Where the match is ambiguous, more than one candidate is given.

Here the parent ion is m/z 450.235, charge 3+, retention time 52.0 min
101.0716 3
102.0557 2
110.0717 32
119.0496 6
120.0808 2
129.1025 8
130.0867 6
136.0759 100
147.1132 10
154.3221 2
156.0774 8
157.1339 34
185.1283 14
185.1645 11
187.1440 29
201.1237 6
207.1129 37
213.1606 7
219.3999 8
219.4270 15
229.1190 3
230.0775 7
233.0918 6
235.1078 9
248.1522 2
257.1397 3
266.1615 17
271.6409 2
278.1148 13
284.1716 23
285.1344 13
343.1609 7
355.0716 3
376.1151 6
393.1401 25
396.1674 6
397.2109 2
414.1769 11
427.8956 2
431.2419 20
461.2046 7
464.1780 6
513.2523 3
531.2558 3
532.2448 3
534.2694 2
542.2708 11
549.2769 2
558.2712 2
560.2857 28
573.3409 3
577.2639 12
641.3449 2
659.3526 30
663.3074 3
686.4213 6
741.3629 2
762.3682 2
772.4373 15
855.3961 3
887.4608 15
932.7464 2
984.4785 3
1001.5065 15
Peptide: LAYNDLVEFHK
Confidence in the match: 99%
PTMs: none; Monoisotopic mass: 1347.6823 Da; Share of listed intensity explained: 81%; Bond coverage: 9 of 10; Precursor neutral mass: 1347.683 Da
Explained peaks:
| m/z | ion |
|---|---|
| 136.0759 | Imm-Y |
| 207.1129 | int(AY-CO) |
| 157.1339 | a2 |
| 110.0717 | Imm-H |
| 659.3526 | y5 |
| 560.2857 | y4 |
| 393.1401 | int(YND) |
| 284.1716 | y2 |
| 431.2419 | y3 |
| 266.1615 | y2-H2O |
| 772.4373 | y6 |
| 1001.5065 | y8 |
| 887.4608 | y7 |
| 185.1283 | b2 |
| 285.1344 | int(FH) |
| 278.1148 | int(YN) |
| 577.2639 | b5 |
| 542.2708 | y4-H2O |
| 185.1645 | int(LV-CO) |
| 414.1769 | int(EFH) |
| 147.1132 | y1 |
| 235.1078 | int(AY) |
| 129.1025 | y1-H2O |
| 343.1609 | int(NDL) |
| 213.1606 | int(LV) |
| 230.0775 | int(ND) |
| 464.1780 | int(AYND) |
| 201.1237 | int(DL-CO) |
| 396.1674 | int(EFH-H2O) |
| 130.0867 | y1-NH3 |
| 229.1190 | int(DL) |
| 257.1397 | int(FH-CO) |
| 984.4785 | y8-NH3 |
| 102.0557 | Imm-E |
| 120.0808 | Imm-F |
| 641.3449 | y5-H2O |
| 271.6409 | y4-H2O++ |

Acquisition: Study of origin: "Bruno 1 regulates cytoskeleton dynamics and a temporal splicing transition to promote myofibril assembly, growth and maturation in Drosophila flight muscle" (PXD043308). The sample is from Drosophila melanogaster. Sample details: material: flight muscle. Enzyme: trypsin. The peptide ions were fragmented by HCD; the mass spectrometer was Q Exactive HF.